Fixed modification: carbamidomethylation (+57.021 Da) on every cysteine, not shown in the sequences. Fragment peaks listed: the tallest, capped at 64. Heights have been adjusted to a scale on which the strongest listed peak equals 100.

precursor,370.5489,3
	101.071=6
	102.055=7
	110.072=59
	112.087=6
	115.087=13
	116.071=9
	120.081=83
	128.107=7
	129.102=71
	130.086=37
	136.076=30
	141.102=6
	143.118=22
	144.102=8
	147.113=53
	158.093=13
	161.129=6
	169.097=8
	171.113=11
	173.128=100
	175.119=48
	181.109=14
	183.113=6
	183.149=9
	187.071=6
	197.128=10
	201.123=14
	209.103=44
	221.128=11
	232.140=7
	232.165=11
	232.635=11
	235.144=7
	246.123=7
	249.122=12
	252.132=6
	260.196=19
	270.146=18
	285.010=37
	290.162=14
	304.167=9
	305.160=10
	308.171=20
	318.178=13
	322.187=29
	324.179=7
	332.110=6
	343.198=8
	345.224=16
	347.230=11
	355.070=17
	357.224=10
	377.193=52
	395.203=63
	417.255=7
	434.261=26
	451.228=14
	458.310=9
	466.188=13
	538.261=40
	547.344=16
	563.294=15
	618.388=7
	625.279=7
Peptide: HAVSPALSSIK
Probability: 99%
Modified residues: none
Chemical formula: C49H84N14O15
Calculated monoisotopic mass: 1108.6241 Da
Share of listed intensity explained: 40%
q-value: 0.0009
Species: Neurospora crassa
Order taken from the database: H1-A2
What each peak is:
110.072	immonium H
129.102	y1-H2O
130.086	y1-NH3
147.113	y1
181.109	a2
209.103	b2
260.196	y2
290.162	b3-H2O
308.171	b3
347.230	y3
377.193	b4-H2O
395.203	b4
434.261	y4
547.344	y5
563.294	b6
618.388	y6

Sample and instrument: Taxonomy: Neurospora crassa. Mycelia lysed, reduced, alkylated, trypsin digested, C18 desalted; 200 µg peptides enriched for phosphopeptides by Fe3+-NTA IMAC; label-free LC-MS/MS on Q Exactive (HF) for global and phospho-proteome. Recorded for this sample: strain: FGSC 2489; genotype: wild type; medium: Vogel's salts, pre-grown on 2% sucrose; treatment: glucomannodextrins; dose: 2 mM; time: 2 minute. Proteins were subjected to digestion with trypsin.